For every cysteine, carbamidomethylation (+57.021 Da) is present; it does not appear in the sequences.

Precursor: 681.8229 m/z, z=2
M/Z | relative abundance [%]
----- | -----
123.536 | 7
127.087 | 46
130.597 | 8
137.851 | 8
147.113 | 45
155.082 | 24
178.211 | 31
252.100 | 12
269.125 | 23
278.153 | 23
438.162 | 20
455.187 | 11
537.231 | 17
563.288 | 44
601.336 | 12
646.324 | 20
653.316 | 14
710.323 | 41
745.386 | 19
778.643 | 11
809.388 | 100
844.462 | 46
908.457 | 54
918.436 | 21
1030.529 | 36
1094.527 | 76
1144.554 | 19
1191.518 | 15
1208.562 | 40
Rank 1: GPNGEVVM[Oxidation]GEVMK 99%
Molecular formula: C56H95N15O20S2; Precursor error: -0.5 ppm; Explained intensity: 83%; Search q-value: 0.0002; Order not fixed by the main ion series: G1-P2, G4-E5, G9-V11
What each peak is: 809.388 [y7], 1094.527 [y10], 908.457 [y8], 127.087 [a2], 844.462 [y8-CH4SO], 147.113 [y1], 563.288 [y5], 710.323 [y6], 1208.562 [y11], 1030.529 [y10-CH4SO], 155.082 [b2], 269.125 [b3], 278.153 [y2], 646.324 [y6-CH4SO], 438.162 [b5-NH3], 745.386 [y7-CH4SO], 537.231 [b6-NH3], 252.100 [b3-NH3], 455.187 [b5]

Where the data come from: The study's record names Spodoptera frugiperda and Trichoplusia ni. Conditions of this sample: strain: High Five; material: cells; extract: tryptic peptides, high pH reversed-phase prefractionated; method: MaxQuant Andromeda peak list, HCD FTMS. Protease for the digest: trypsin. Where isotope peaks gave a fragment's charge, it was converted to its singly charged m/z.